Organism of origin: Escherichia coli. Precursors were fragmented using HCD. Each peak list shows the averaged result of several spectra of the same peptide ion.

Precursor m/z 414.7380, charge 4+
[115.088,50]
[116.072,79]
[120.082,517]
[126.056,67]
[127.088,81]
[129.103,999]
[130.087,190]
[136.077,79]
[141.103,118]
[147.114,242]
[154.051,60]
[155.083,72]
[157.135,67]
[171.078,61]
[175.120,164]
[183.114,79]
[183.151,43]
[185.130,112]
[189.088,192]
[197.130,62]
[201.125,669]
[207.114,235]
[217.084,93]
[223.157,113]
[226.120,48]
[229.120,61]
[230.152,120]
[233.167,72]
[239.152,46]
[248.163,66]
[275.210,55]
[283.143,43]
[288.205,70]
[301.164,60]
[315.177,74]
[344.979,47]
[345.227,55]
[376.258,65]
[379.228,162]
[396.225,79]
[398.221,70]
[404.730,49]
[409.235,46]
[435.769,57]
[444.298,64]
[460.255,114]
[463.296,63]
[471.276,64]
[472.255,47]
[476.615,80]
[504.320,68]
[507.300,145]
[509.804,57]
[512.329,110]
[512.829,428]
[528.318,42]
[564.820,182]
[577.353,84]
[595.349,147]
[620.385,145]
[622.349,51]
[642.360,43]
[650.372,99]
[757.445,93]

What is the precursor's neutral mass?
Result 1654.923 Da; calc: (m/z − 1.00728) × 4.

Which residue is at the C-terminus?
K, that is, lysine.

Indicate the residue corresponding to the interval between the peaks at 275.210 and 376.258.
That is a gap of 101.048, so it matches threonine (T) (residue mass 101.048).

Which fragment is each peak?
120.082 immonium F
129.103 y1-H2O
130.087 y1-NH3
147.114 y1
201.125 a2
229.120 b2
275.210 y2
283.143 internal GPQ
376.258 y3
379.228 y6++
396.225 b4-H2O
398.221 internal FLH
435.769 y7++
476.615 y12+++
507.300 y4
564.820 y9-NH3++
620.385 y5
650.372 y11++
757.445 y6

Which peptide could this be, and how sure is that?
1. DLKGPQFLHIMTKK	very strong

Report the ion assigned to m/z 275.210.
Ion y2 is the peak at m/z 275.210: the last 2 residues (KK), charge 1+.

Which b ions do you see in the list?
b2.